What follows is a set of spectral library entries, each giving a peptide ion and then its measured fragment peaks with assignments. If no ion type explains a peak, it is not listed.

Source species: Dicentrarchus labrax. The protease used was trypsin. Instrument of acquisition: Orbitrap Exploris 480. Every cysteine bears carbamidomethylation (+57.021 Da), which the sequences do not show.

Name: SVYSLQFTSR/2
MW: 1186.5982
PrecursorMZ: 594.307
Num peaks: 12
120.081 350 immonium F
136.076 999 immonium Y
159.113 680 a2
169.097 62 b2-H2O
175.119 316 y1
187.108 247 b2
363.202 64 y3
510.268 163 y4
638.327 255 y5
751.411 189 y6
838.442 451 y7
1001.506 474 y8
Confidence in the match: almost certain

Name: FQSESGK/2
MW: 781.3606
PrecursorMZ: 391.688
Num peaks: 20
120.081 999 immonium F
129.102 168 y1-H2O
130.086 53 y1-NH3
147.113 97 y1
186.123 24 y2-H2O
204.134 82 y2
216.098 37 internal-QS
259.108 52 b2-NH3
273.156 12 y3-H2O
276.132 64 b2
291.166 178 y3
309.149 29 y6-H2O(2+)
382.685 10 p-H2O(2+)
402.195 22 y4-H2O
420.207 28 y4
489.230 19 y5-H2O
507.241 361 y5
617.288 44 y6-H2O
618.273 233 y6-NH3
635.299 99 y6
Confidence in the match: almost certain